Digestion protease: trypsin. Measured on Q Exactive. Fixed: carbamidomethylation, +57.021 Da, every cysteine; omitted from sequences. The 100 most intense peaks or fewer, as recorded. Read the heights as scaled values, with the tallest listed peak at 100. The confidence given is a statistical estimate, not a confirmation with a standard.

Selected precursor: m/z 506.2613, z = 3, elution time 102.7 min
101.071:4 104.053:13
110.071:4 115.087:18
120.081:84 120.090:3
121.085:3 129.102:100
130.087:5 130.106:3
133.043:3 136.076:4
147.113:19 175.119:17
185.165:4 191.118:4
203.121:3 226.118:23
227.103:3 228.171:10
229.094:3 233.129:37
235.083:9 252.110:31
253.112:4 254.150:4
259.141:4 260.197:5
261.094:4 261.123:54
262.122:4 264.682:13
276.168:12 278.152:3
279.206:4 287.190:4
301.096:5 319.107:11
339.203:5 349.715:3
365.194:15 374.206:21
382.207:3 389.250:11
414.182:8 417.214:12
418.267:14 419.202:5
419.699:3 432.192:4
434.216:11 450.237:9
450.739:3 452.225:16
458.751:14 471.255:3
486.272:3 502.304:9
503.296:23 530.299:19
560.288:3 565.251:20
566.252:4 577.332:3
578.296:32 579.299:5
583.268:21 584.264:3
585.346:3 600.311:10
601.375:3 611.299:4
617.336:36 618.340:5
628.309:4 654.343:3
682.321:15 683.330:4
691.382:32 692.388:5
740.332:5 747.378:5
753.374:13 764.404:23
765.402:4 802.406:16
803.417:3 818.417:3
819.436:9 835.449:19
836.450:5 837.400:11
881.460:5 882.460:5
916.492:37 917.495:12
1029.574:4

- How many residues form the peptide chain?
  It has 13 residues.

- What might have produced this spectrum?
  - NHLAM[Oxidation]VAFNNITR	99%

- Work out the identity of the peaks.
  175.119 is y1 | 276.168 is y2 | 389.250 is y3 | 503.296 is y4 | 617.336 is y5 | 764.404 is y6 | 835.449 is y7 | 252.110 is b2 | 365.194 is b3 | 583.268 is b5 | 753.374 is b7 | 259.141 is y2-NH3 | 486.272 is y4-NH3 | 600.311 is y5-NH3 | 747.378 is y6-NH3 | 818.417 is y7-NH3 | 916.492 is y8-H2O | 458.751 is y8-H2O++ | 235.083 is b2-NH3 | 419.202 is b4-NH3 | 565.251 is b5-H2O | 618.340 is b6-CH4SO | 229.094 is int. NN | 104.053 is Imm-M | 110.071 is Imm-H | 120.081 is Imm-F | 121.085 is Imm-F M+1 | 253.112 is b2 M+1 | 566.252 is b5-H2O M+1 | 765.402 is y6 M+1 | 836.450 is y7 M+1 | 917.495 is y8-H2O M+1
Looks chimeric with: VKPYLPQICGTIK, charge 3, m/z 506.29; its peaks: 147.113 is y1 | 228.171 is b2 | 260.197 is y2 | 418.267 is y4 | 578.296 is y5 | 601.375 is b5 | 691.382 is y6 | 819.436 is y7 | 1029.574 is y9